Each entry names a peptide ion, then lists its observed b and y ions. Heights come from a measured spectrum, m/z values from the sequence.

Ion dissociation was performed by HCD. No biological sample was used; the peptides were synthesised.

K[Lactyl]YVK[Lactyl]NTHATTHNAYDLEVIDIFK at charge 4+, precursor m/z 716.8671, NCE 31
147.113 64 y1
204.136 1 y3(2+)
294.181 42 y2
332.189 6 b4(2+)
364.187 53 b2
367.726 4 y6(2+)
389.211 10 b5(2+)
407.265 39 y3
439.735 4 b6(2+)
463.255 50 b3
475.909 10 b11(3+)
508.264 18 b7(2+)
513.923 100 b12(3+)
522.292 43 y4
537.602 89 b13(3+)
546.303 7 y9(2+)
591.957 3 b14(3+)
594.306 5 b9(2+)
630.299 64 b15(3+)
635.376 39 y5
644.830 3 b10(2+)
663.371 3 b4
667.994 14 b16(3+)
711.008 24 b17(3+)
713.360 8 b11(2+)
734.445 44 y6
744.031 7 b18(3+)
770.381 44 b12(2+)
777.414 1 b5
788.904 10 y13(2+)
801.404 8 y20(3+)
805.900 37 b13(2+)
820.068 3 b20(3+)
834.427 23 y21(3+)
863.487 69 y7
887.431 2 b14(2+)
889.952 2 y15(2+)
925.470 9 y16(2+)
944.945 26 b15(2+)
976.571 29 y8
994.000 4 y17(2+)
1001.487 5 b16(2+)
1015.521 1 b7
1044.523 3 y18(2+)
1066.008 22 b17(2+)
1091.598 41 y9
1101.545 1 y19(2+)
1115.542 12 b18(2+)
1172.084 3 b19(2+)
1201.603 13 y20(2+)
1229.598 2 b20(2+)
1251.137 4 y21(2+)
1254.662 33 y10
1288.653 4 b10
1325.699 12 y11
1359.674 1 b22(2+)
1439.742 6 y12
1576.801 1 y13

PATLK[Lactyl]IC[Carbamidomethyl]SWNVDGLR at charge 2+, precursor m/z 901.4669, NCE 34
169.097 45 b2
175.119 31 y1
270.145 81 b3
288.203 3 y2
345.224 100 y3
383.229 31 b4
460.251 15 y4
559.320 7 y5
583.345 35 b5
673.363 16 y6
696.429 9 b6
859.442 20 y7
946.474 43 y8
1457.709 2 b12

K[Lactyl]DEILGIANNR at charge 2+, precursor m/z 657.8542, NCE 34
175.119 15 y1
289.162 4 y2
316.150 52 b2
403.205 6 y3
445.193 83 b3
474.242 33 y4
558.277 14 b4
587.326 11 y5
644.347 100 y6
728.383 2 b6
757.432 94 y7
870.516 28 y8
999.558 30 y9
1114.585 20 y10

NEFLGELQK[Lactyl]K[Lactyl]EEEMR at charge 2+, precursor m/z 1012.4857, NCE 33
175.119 14 y1
244.093 74 b2
306.159 25 y2
391.161 100 b3
435.202 19 y3
504.245 4 b4
564.245 21 y4
690.309 5 b6
693.287 25 y5
803.393 3 b7
893.403 38 y6
1093.519 51 y7
1131.568 2 b9
1221.578 45 y8
1334.662 50 y9
1463.705 17 y10
1520.726 98 y11
1633.810 24 y12
1780.879 7 y13

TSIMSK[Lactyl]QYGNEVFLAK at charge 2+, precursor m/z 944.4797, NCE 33
147.113 45 y1
189.087 37 b2
218.150 79 y2
302.171 80 b3
331.234 51 y3
433.212 13 b4
478.302 95 y4
520.244 11 b5
577.371 34 y5
706.413 15 y6
720.360 8 b6
820.456 14 y7
877.478 89 y8
1011.482 4 b8
1040.541 100 y9
1168.600 63 y10
1311.589 8 b11
1368.716 38 y11
1410.657 8 b12
1455.748 58 y12
1586.788 20 y13